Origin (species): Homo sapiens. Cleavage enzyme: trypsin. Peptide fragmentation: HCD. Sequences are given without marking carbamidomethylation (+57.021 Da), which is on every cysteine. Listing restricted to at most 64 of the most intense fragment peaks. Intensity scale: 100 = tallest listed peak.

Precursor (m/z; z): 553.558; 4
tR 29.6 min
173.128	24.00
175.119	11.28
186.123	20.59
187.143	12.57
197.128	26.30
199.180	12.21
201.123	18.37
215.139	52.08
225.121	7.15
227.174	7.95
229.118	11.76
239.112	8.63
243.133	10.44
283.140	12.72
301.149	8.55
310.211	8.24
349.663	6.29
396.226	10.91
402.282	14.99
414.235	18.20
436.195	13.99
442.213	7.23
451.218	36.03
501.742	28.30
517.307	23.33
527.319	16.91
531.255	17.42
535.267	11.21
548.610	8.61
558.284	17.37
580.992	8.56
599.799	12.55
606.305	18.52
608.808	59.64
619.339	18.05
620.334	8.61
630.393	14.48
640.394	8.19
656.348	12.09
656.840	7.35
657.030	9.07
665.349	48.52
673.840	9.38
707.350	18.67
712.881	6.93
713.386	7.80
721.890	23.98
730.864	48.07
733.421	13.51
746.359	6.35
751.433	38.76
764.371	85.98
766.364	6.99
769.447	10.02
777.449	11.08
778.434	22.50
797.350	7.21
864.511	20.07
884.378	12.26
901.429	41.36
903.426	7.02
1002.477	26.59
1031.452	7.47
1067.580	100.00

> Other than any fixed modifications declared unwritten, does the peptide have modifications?
The answer is no.

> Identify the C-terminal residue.
Arginine, written R.

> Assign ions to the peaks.
y(1) at 175.119; y(3) at 436.195; y(4) at 535.267; y(5) at 606.305; y(6) at 707.350; y(7) at 764.371; y(8) at 901.429; y(8)(2+) at 451.218; y(8)(3+) at 301.149; y(9) at 1002.477; y(9)(2+) at 501.742; y(10)(2+) at 558.284; y(11)(2+) at 608.808; y(12)(2+) at 665.349; y(13)(2+) at 721.890; y(14)(2+) at 778.434; y(16)(3+) at 580.992; y(17)(3+) at 619.339; y(18)(3+) at 657.030; b(2) at 243.133; b(7) at 769.447; y(7)-H2O at 746.359; y(8)-H2O(2+) at 442.213; y(11)-H2O(2+) at 599.799; y(12)-H2O(2+) at 656.348; y(12)-NH3(2+) at 656.840; y(13)-H2O(2+) at 712.881; b(2)-H2O at 225.121; b(7)-H2O at 751.433; b(8)-H2O at 864.511; a(2) at 215.139; int(GK) at 186.123; int(LI-CO) at 199.180; int(ID-CO) at 201.123; int(LI) at 227.174; int(ID) at 229.118; int(TH) at 239.112; int(IDGK) at 414.235; y(13)-H2O(2+) isotope at 713.386

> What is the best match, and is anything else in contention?
ELIDGKLILTLTHGTAVCTR 99%